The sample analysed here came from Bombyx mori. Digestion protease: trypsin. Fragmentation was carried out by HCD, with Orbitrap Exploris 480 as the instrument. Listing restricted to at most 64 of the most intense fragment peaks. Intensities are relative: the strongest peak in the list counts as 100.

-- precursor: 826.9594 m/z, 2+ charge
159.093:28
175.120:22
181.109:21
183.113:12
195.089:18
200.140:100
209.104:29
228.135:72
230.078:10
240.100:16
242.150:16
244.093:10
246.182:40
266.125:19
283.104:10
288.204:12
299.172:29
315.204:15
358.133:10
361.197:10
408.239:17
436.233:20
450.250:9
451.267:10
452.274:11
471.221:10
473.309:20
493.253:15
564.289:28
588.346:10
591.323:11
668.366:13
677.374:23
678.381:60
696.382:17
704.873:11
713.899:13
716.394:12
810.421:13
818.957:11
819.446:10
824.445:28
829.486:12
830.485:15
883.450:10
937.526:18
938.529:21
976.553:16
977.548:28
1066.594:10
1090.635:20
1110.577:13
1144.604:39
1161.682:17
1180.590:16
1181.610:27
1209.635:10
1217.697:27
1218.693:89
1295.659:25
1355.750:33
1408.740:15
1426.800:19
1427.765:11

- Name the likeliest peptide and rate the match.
  NIAHGALFLQDNLVK, 99%

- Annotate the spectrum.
  246.182 is y2+ | 473.309 is y4+ | 716.394 is y6+ | 829.486 is y7+ | 976.553 is y8+ | 1217.697 is y11+ | 228.135 is b2+ | 299.172 is b3+ | 436.233 is b4+ | 493.253 is b5+ | 564.289 is b6+ | 677.374 is b7+ | 824.445 is b8+ | 937.526 is b9+ | 200.140 is a2+ | 408.239 is a4+ | 242.150 is internal-GAL | 266.125 is internal-AHG | 471.221 is internal-LQDN | 938.529 is b9+ iso1

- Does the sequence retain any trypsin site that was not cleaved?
  No missed sites.